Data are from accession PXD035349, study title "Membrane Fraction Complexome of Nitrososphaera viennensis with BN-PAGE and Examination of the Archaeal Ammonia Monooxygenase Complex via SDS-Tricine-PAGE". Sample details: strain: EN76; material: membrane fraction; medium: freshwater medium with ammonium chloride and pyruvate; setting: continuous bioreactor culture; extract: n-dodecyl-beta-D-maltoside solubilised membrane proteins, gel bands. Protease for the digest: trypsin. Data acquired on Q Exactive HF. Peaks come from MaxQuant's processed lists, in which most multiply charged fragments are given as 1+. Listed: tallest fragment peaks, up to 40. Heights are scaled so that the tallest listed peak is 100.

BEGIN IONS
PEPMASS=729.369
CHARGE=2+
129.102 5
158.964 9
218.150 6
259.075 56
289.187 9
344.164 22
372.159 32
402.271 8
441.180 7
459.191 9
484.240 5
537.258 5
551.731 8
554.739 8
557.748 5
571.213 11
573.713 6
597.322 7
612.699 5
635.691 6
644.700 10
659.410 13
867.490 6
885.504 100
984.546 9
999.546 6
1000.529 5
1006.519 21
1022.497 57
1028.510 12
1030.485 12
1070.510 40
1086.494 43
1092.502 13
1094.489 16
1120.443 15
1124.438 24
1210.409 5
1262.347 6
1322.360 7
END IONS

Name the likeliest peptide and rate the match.
[Gln->pyro-Glu]-QM[Oxidation]ISNPEGTVIAAK [99%]

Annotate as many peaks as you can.
y9 885.504; b2 259.075; b3 372.159; a3 344.164; y7 659.410; y3 289.187; b4 459.191; y4 402.271; internal PEGTVI 597.322; b4-H2O 441.180; y2 218.150; y10 999.546; y9-H2O 867.490; internal PEGTV 484.240; y1-H2O 129.102

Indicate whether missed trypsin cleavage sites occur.
There are none.

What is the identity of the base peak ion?
The identity of the m/z 885.504 peak is y9: the last 9 residues (PEGTVIAAK), charge 1+.

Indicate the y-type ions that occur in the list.
y2, y3, y4, y7, y9 and y10.